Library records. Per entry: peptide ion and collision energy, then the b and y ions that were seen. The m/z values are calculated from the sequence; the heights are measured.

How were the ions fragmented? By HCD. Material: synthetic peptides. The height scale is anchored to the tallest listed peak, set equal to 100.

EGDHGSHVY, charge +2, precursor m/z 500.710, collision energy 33
182.081,32 y1
281.150,24 y2
350.164,12 y6^2
360.638,64 b7^2
410.173,26 b8^2
436.188,11 y8^2
496.179,12 b5
562.262,12 y5
583.211,10 b6
720.270,100 b7

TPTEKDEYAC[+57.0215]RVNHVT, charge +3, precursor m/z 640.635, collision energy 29
110.071,47 immonium H
120.066,4 y1
199.108,15 b2
219.134,14 y2
300.155,3 b3
356.193,4 y3
429.198,6 b4
470.236,2 y4
557.293,3 b5
560.272,4 y9^2
624.793,5 y10^2
672.320,4 b6
676.301,3 b11^2
682.307,6 y11^2
725.835,5 b12^2
746.354,12 y12^2
782.857,75 b13^2
801.362,15 b7
810.875,9 y13^2
851.386,100 b14^2
861.399,17 y14^2
885.436,3 y7
900.920,1 b15^2
909.926,5 y15^2
956.473,2 y8

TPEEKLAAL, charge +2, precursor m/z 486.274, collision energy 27
132.102,13 y1
199.108,12 b2
203.139,13 y2
328.150,2 b3
385.208,3 b7^2
420.727,8 b8^2
435.750,100 y8^2
457.193,2 b4
515.355,4 y5
585.288,2 b5
644.398,8 y6
698.372,4 b6
769.409,9 b7
773.440,18 y7
840.446,9 b8
870.493,7 y8

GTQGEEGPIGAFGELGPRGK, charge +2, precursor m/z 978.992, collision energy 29
147.113,2 y1
159.076,4 b2
204.134,3 y2
287.135,6 b3
344.156,8 b4
457.288,16 y4
473.199,13 b5
514.310,39 y5
602.242,11 b6
627.394,27 y6
649.864,10 y13^2
659.263,9 b7
678.375,20 y14^2
742.896,20 y15^2
756.436,7 y7
807.418,8 y16^2
813.458,43 y8
835.928,28 y17^2
869.400,14 b9
899.958,14 y18^2
950.482,6 y19^2
960.526,40 y9
997.458,7 b11
1031.563,19 y10
1088.585,100 y11
1144.527,6 b12
1201.669,5 y12
1298.722,52 y13
1330.591,5 b14
1355.743,85 y14
1443.675,5 b15
1484.786,34 y15
1613.828,5 y16
1670.850,16 y17

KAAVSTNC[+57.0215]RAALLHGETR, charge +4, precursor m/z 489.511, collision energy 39
175.119,25 y1
200.139,5 b2
271.176,4 b3
276.167,58 y2
300.148,53 y5^2
356.690,4 y6^2
370.245,3 b4
405.209,5 y3
413.233,2 y7^2
462.231,80 y4
484.270,2 y9^2
494.753,2 b9^2
500.256,3 y13^3
529.267,7 y14^3
530.272,4 b10^2
562.290,6 y15^3
565.790,10 b11^2
599.290,48 y5
622.332,9 b12^2
642.336,6 y11^2
678.874,2 b13^2
699.357,12 y12^2
712.374,14 y6
749.881,22 y13^2
793.397,100 y14^2
825.458,7 y7
832.398,1 b8
842.931,26 y15^2
878.450,7 y16^2
896.495,4 y8
967.532,6 y9
988.499,3 b9

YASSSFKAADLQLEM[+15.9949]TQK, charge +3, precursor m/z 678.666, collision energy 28
147.113,14 y1
235.108,79 b2
275.171,6 y2
322.140,10 b3
376.219,13 y3
383.194,7 y6^2
409.172,3 b4
447.223,3 y7^2
514.738,6 b10^2
523.254,20 y4
635.309,8 b12^2
652.297,54 y5
696.364,7 y12^2
765.381,73 y6
769.898,8 y13^2
813.414,13 y14^2
842.404,6 b8
856.930,15 y15^2
893.440,31 y7
900.446,100 y16^2
913.441,6 b9
935.964,24 y17^2
1006.524,7 y8
1028.468,24 b10
1121.551,8 y9
1141.552,11 b11
1192.588,7 y10
1263.625,10 y11
1269.611,7 b12

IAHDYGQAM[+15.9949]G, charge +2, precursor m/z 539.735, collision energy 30
185.128,4 b2
223.075,81 y2
294.112,29 y3
322.187,17 b3
393.182,23 b7^2
428.701,36 b8^2
437.214,15 b4
479.192,1 y5
502.219,7 b9^2
600.278,13 b5
657.299,14 b6
785.358,61 b7
856.395,100 b8
894.341,2 y8

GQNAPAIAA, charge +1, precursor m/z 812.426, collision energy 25
300.130,3 b3
371.167,18 b4
442.266,95 y5
468.220,3 b5
513.303,9 y6
539.257,15 b6
627.346,8 y7
652.341,100 b7
723.378,58 b8

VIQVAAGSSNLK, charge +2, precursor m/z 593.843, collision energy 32
147.113,6 y1
213.160,40 b2
260.197,6 y2
338.685,2 y7^2
341.218,89 b3
374.203,1 y8^2
374.240,8 y3
440.287,12 b4
461.272,12 y4
487.767,1 y10^2
511.324,4 b5
548.304,12 y5
582.361,2 b6
605.325,65 y6
676.362,62 y7
747.400,100 y8
846.468,56 y9
974.527,29 y10
1087.611,1 y11

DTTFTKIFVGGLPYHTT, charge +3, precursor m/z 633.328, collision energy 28
120.066,11 y1
217.082,15 b2
221.113,2 y2
309.648,42 y5^2
318.130,3 b3
358.172,17 y3
366.190,3 y6^2
465.198,3 b4
472.745,2 y9^2
477.750,2 b8^2
521.235,4 y4
566.246,2 b5
584.306,4 b11^2
618.288,100 y5
666.869,5 y12^2
694.341,5 b6
717.393,12 y13^2
731.372,9 y6
788.394,14 y7
790.927,14 y14^2
807.425,20 b7
841.451,22 y15^2
845.415,49 y8
944.484,9 y9
954.493,21 b8
1053.562,7 b9
1091.552,6 y10
1167.604,23 b11
1204.636,3 y11
1280.688,2 b12

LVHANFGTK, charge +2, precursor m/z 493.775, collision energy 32
147.113,8 y1
213.160,4 b2
248.160,3 y2
305.182,3 y3
350.219,9 b3
387.698,100 y7^2
421.256,1 b4
437.233,11 y8^2
452.250,4 y4
566.293,8 y5
637.330,26 y6
739.389,1 b7
774.389,22 y7
873.458,2 y8